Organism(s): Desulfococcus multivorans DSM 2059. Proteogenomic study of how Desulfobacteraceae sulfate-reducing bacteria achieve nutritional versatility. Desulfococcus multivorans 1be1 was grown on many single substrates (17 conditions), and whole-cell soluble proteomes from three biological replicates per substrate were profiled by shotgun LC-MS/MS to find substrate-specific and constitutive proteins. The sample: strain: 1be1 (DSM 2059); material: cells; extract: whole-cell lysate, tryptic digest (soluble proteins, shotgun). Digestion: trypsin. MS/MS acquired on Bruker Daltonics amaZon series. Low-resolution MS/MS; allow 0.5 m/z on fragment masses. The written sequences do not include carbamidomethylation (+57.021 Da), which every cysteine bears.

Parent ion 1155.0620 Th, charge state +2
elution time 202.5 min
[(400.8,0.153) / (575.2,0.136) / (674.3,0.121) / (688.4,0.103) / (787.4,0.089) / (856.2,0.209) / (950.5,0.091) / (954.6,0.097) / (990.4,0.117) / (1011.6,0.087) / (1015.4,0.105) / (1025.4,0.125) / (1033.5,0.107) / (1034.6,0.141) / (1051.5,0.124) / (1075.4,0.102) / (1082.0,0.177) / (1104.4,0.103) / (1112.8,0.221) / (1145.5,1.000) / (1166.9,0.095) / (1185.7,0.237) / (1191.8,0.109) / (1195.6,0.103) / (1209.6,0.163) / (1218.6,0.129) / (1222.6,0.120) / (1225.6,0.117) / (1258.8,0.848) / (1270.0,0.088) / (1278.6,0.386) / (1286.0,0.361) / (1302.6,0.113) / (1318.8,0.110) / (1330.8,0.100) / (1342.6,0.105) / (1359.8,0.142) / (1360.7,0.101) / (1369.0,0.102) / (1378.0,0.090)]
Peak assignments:
mz,ion
575.2,y5
674.3,y6 +V
1258.8,y11
1359.8,y12 +T
950.5,b9
1051.5,b10 +T
1318.8,b13 +PVA
1342.6,y12-NH3
1033.5,b10-H2O
1360.7,y12 M+1
Putative IDs: {"LAASEAFEMTPVAMWVEEGLK": "very likely, 90%"}
Theoretical neutral mass: 2308.1119 Da | Precursor neutral mass: 2308.109 Da | Order taken from the database: L1-M9, P11-A13, M14-W15, E17-K21